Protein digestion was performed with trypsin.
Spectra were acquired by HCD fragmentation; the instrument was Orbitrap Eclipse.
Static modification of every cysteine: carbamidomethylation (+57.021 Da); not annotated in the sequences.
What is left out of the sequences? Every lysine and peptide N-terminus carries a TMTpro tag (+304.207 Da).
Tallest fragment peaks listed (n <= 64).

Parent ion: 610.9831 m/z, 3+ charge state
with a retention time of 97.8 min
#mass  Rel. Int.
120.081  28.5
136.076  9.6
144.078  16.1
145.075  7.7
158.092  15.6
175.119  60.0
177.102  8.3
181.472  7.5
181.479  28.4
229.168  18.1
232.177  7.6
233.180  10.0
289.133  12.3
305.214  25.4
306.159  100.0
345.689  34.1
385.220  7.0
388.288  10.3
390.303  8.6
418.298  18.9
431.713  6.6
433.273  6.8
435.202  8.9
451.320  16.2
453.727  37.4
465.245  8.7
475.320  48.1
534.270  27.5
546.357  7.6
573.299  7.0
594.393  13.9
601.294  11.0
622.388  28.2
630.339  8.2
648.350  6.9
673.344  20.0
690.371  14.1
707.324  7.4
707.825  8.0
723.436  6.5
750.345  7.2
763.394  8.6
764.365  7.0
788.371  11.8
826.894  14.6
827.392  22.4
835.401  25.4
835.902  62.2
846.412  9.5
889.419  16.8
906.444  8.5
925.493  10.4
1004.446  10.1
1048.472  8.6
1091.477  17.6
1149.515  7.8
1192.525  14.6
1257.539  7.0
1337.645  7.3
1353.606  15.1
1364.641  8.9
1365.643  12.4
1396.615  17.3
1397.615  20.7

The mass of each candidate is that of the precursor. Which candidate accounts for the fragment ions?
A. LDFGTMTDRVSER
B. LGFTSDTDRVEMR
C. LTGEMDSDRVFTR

LGFTSDTDRVEMR, option B. How many b and y ions match? 3 for A, 15 for B and 3 for C.

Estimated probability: 0.99
Fragment matches:
| m/z | ion |
|---|---|
| 175.119 | y1 |
| 306.159 | y2 |
| 435.202 | y3 |
| 534.270 | y4 |
| 690.371 | y5 |
| 345.689 | y5^2 |
| 906.444 | y7 |
| 453.727 | y7^2 |
| 707.324 | y12^2 |
| 418.298 | b1 |
| 475.320 | b2 |
| 622.388 | b3 |
| 723.436 | b4 |
| 925.493 | b6 |
| 763.394 | b11^2 |
| 158.092 | y1-NH3 |
| 289.133 | y2-NH3 |
| 673.344 | y5-NH3 |
| 788.371 | y6-NH3 |
| 889.419 | y7-NH3 |
| 1004.446 | y8-NH3 |
| 1091.477 | y9-NH3 |
| 1192.525 | y10-NH3 |
| 1396.615 | y12-NH3 |
| 390.303 | a1 |
| 594.393 | a3 |
| 385.220 | internal RVE |
| 120.081 | immonium F |
| 305.214 | whole tag |
| 707.825 | y12^2 iso1 |
| 1397.615 | y12-NH3 iso1 |